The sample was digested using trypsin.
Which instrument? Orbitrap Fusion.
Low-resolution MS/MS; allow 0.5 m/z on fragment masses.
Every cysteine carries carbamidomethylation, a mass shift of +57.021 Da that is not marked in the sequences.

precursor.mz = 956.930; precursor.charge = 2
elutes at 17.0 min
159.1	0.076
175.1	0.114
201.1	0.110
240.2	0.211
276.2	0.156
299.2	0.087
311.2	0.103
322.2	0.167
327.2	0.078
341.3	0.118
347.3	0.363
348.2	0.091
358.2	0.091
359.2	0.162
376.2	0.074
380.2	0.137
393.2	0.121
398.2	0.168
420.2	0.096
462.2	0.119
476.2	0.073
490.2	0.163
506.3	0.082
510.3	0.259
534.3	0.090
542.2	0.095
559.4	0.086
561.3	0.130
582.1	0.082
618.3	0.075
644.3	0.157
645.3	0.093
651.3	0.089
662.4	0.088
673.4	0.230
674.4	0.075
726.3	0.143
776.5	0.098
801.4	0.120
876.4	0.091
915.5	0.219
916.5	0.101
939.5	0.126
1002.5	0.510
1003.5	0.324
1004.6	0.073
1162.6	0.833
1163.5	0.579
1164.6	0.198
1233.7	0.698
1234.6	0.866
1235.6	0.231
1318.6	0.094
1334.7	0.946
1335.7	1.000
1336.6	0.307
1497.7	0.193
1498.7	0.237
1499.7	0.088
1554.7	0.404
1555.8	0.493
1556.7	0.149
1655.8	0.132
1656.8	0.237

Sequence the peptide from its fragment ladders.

A precursor at m/z 956.930 with charge 2+ means a neutral mass of 1911.845 Da.

The y series is read from the C-terminus and starts from water plus a proton (19.018):
y1 175.1: +156.1 = R
y2 276.2: +101.1 = T
y3 347.3: +71.1 = A
y4 510.3: +163.0 = Y
y5 673.4: +163.1 = Y
y6 801.4: +128.0 = K/Q
y7 915.5: +114.1 = N
y8 1002.5: +87.0 = S
y9 1162.6: +160.1 = C(+57.02)
y10 1233.7: +71.1 = A
y11 1334.7: +101.0 = T
y12 1497.7: +163.0 = Y
y13 1554.7: +57.0 = G
y14 1655.8: +101.1 = T
Delta (MH+ - last y): 257.1 = a gap that may be A + W, or C(+57.02) + P, or E + K/Q, or R + T (this step gives no order)

Stepping through the b ions from the N-terminus, beginning from a proton (1.007):
b2 159.1: +158.1 = a gap that may be A + S, or G + T (this step gives no order)
b4 359.2: +200.1 = a gap that may be A + E, or L/I + S, or T + V (this step gives no order)

Between the cleavages of b 159.1 and y 1655.8, by the precursor mass: 99.0 = V

From these steps alone: <gap 158.1>VTGYTACSN(K/Q)YYATR.

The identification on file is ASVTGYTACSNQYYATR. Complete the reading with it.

AS accounts for the 158.1 gap (calc. 158.069).
Total: 1911.842 Da calculated, 1911.845 Da from the precursor.

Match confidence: confident
What each peak is: y1 = 175.1; y2 = 276.2; y3 = 347.3; y4 = 510.3; y5 = 673.4; y6 = 801.4; y7 = 915.5; y8 = 1002.5; y9 = 1162.6; y9^2+ = 582.1; y10 = 1233.7; y11 = 1334.7; y12 = 1497.7; y13 = 1554.7; y14 = 1655.8; b2 = 159.1; b4 = 359.2; b8^2+ = 376.2; b3-H2O = 240.2; b4-H2O = 341.3; b5-H2O = 398.2; b6-H2O = 561.3; b7-H2O = 662.4; y5 13C = 674.4; y7 13C = 916.5; y8 13C = 1003.5; y9 13C = 1163.5